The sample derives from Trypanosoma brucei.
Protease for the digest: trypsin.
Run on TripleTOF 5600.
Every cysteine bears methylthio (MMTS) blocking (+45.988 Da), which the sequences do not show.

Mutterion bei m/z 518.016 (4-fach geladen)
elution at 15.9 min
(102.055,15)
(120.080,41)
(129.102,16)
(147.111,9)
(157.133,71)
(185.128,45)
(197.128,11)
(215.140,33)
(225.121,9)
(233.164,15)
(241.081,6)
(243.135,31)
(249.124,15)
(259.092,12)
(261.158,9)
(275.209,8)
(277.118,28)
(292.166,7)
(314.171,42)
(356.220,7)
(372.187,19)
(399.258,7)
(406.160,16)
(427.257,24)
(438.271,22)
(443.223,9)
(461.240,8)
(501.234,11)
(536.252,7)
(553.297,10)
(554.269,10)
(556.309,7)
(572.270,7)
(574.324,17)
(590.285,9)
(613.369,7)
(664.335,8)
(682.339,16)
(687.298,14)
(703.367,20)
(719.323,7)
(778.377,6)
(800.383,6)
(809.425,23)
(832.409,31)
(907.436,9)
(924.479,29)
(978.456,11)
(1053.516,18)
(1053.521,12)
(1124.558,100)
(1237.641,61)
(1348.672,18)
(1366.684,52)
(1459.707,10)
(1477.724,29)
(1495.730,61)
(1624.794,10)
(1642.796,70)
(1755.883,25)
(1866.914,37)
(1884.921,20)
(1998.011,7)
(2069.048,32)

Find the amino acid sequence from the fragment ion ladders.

The neutral mass calculated from the precursor m/z 518.016 and charge 4+ is 2068.035 Da.

From the C-terminus, the y series, with water plus one proton (19.018) as its origin:
y1 147.111: +128.093 = K
y2 275.209: +128.098 = K
y3 438.271: +163.062 = Y
y4 553.297: +115.026 = D
y5 682.339: +129.042 = E
y7 924.479: +242.140 = possibly E + L/I, or K + N
y8 1053.521: +129.042 = E
y9 1124.558: +71.037 = A
y10 1237.641: +113.083 = L/I
y11 1366.684: +129.043 = E
y12 1495.730: +129.046 = E
y13 1642.796: +147.066 = F
y14 1755.883: +113.087 = L/I
y15 1884.921: +129.038 = E
y16 1998.011: +113.090 = L/I
Remainder from the last y ion to MH+: 71.03 = A

The b series goes from the N-terminus, and its starting value is a proton (1.007):
b2 185.128: +184.121 = possibly A + L/I
b3 314.171: +129.043 = E
b4 427.257: +113.086 = L/I
b5 574.324: +147.067 = F
b6 703.367: +129.043 = E
b7 832.409: +129.042 = E

Result: ALELFEELAE[242.140]EDYKK, incomplete where a mass is shown. L is written for L/I.

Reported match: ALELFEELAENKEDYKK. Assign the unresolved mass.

Gap 242.140 -> NK (242.138)
Its calculated mass is 2068.036 Da, and the precursor gives 2068.035.

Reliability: 99%
Explained peaks: 147.111 is y1, 275.209 is y2, 438.271 is y3, 553.297 is y4, 682.339 is y5, 924.479 is y7, 1053.521 is y8, 1124.558 is y9, 1237.641 is y10, 1366.684 is y11, 1495.730 is y12, 1642.796 is y13, 1755.883 is y14, 1884.921 is y15, 1998.011 is y16, 185.128 is b2, 314.171 is b3, 427.257 is b4, 574.324 is b5, 703.367 is b6, 832.409 is b7, 129.102 is y1-H2O, 664.335 is y5-H2O, 554.269 is y9-NH3(2+), 1348.672 is y11-H2O, 1477.724 is y12-H2O, 1624.794 is y13-H2O, 1866.914 is y15-H2O, 556.309 is b5-H2O, 157.133 is a2, 399.258 is a4, 2069.048 is precursor, 215.140 is internal LE-CO, 225.121 is internal LE-H2O, 233.164 is internal LF-CO, 241.081 is internal EE-H2O, 243.135 is internal LE, 249.124 is internal FE-CO, 259.092 is internal EE, 261.158 is internal LF, 277.118 is internal FE, 292.166 is internal YK, 356.220 is internal LEL, 372.187 is internal ENK, 406.160 is internal FEE, 443.223 is internal AENK, 501.234 is internal ENKE, 102.055 is immonium E, 120.080 is immonium F